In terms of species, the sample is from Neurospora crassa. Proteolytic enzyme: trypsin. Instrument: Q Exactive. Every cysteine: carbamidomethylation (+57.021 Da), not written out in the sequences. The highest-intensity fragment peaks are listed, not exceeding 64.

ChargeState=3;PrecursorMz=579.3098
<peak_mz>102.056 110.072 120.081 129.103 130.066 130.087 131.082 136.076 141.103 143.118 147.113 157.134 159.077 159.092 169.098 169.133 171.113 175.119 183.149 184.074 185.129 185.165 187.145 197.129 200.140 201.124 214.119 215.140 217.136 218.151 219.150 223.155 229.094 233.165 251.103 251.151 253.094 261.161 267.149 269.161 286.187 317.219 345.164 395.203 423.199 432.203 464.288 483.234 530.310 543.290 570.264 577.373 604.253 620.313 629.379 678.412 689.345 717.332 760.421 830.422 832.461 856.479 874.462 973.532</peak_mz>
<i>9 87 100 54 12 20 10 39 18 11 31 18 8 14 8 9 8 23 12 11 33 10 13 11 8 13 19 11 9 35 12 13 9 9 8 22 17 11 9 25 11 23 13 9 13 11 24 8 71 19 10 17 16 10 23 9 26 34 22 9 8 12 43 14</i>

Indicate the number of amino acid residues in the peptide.
Peptide length = 15 residues.

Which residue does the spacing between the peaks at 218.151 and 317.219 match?
With a residue mass of 99.068, valine (V) matches the gap of 99.068.

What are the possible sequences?
FFHN(deam)GLINNTLFVAK
Certainty: very likely
Also possible: nothing close

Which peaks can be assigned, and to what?
y1 147.11
y2 218.15
y3 317.22
y4 464.29
y5 577.37
b3 432.20
b5 604.25
b6 717.33
b7 830.42
y1-H2O 129.10
y1-NH3 130.09
y2-H2O 200.14
y2-NH3 201.12
a2 267.15
a6 689.35
internal HN(deam)GL 423.20
H immonium 110.07
F immonium 120.08